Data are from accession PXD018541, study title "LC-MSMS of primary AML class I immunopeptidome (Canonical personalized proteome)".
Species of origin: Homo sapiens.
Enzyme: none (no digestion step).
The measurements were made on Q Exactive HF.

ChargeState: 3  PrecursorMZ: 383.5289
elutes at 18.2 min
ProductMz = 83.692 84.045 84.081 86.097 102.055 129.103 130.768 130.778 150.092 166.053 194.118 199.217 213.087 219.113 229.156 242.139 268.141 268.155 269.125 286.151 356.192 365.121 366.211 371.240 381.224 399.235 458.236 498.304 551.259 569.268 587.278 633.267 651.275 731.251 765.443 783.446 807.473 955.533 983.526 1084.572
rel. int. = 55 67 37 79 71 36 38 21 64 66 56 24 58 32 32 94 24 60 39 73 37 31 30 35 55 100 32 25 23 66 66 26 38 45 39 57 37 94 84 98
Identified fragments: imm E-H2O at 84.045 | imm L/I at 86.097 | a1 at 102.055 | y1 at 166.053 | b2-H2O at 268.141 | b2-NH3 at 269.125 | b2 at 286.151 | a3 at 371.240 | b3-H2O at 381.224 | b3 at 399.235 | y4-CH4SO at 458.236 | b4 at 498.304 | y5-CH4SO at 587.278 | y5-H2O at 633.267 | y5 at 651.275 | b6-H2O at 765.443 | b6 at 783.446 | a8 at 955.533 | b8 at 983.526
Proposed sequence: ERIVERAEM(+15.99)
Match confidence: 99%
Could also be: none close
Modified residues: oxidation on M9
Molecular formula: C46H81N15O17S
Monoisotopic mass: 1147.5656 Da
Mass error: -0.6 ppm
Intensity explained: 52%
Bond coverage: 5 of 8
Protein match: SWI/SNF-related matrix-associated actin-dependent regulator of chromatin subfamily A member 5 (SMARCA5, O60264)
Precursor neutral mass: 1147.565 Da
Order taken from the database: E1-R2, E5-R6, A7-E8